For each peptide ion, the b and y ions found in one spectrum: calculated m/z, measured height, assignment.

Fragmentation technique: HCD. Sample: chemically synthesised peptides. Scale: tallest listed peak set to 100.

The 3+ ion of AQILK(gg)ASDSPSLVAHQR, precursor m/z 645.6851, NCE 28
152.092	7	y2^2+
175.119	11	y1
200.103	100	b2
313.187	36	b3
426.271	12	b4
440.236	19	y3
454.259	32	y8^2+
497.775	17	y9^2+
511.274	31	y4
598.805	19	y11^2+
610.342	43	y5
634.323	67	y12^2+
755.392	67	y13^2+
810.458	17	y7
811.934	77	y14^2+
868.476	95	y15^2+
907.511	27	y8
994.543	13	y9
1196.602	19	y11

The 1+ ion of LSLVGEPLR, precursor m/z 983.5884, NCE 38
175.119	78	y1
201.123	27	b2
288.203	5	y2
314.207	16	b3
385.256	100	y3
413.276	3	b4
470.297	3	b5
514.298	5	y4
571.320	13	y5
599.340	5	b6
670.388	6	y6
783.472	8	y7
870.504	3	y8

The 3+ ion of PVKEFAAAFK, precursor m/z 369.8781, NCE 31
147.113	73	y1
183.113	2	y3^2+
197.128	21	b2
218.631	7	y4^2+
227.637	4	b4^2+
254.150	2	y5^2+
294.181	95	y2
301.171	10	b5^2+
325.223	12	b3
327.684	3	y6^2+
336.689	7	b6^2+
365.218	64	y3
372.208	5	b7^2+
436.255	100	y4
454.266	20	b4
456.253	25	y8^2+
505.787	8	y9^2+
507.293	41	y5
601.334	6	b5
654.361	16	y6
672.372	10	b6
743.409	9	b7
783.404	26	y7
814.446	5	b8
911.499	3	y8

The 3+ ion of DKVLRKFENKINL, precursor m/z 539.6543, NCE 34
132.102	41	y1
244.129	42	b2
246.145	37	y2
343.198	20	b3
370.742	4	b6^2+
444.277	5	b7^2+
503.290	6	y8^2+
508.798	21	b8^2+
581.341	18	y9^2+
612.383	10	b5
629.867	59	b10^2+
637.883	48	y10^2+
686.409	36	b11^2+
687.417	100	y11^2+
740.478	6	b6
743.430	11	b12^2+
887.546	7	b7
1130.632	4	b9

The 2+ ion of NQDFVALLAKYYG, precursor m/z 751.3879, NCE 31
239.103	37	y2
243.109	100	b2
358.136	76	b3
402.166	13	y3
505.204	49	b4
530.261	47	y4
601.298	48	y5
604.273	21	b5
675.310	13	b6
714.382	23	y6
788.394	11	b7
827.466	24	y7
898.503	46	y8
972.515	12	b9
997.572	18	y9
1144.640	11	y10
1259.667	9	y11
1263.673	19	b11

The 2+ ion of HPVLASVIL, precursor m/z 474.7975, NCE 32
132.102	81	y1
235.119	52	b2
245.186	100	y2
334.187	16	b3
447.271	23	b4
518.309	21	b5
605.341	74	b6
704.409	81	b7
817.493	15	b8

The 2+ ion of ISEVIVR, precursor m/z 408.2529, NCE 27
175.119	9	y1
201.123	18	b2
274.187	6	y2
330.166	3	b3
387.271	17	y3
429.234	2	b4
486.340	27	y4
615.382	51	y5
702.414	100	y6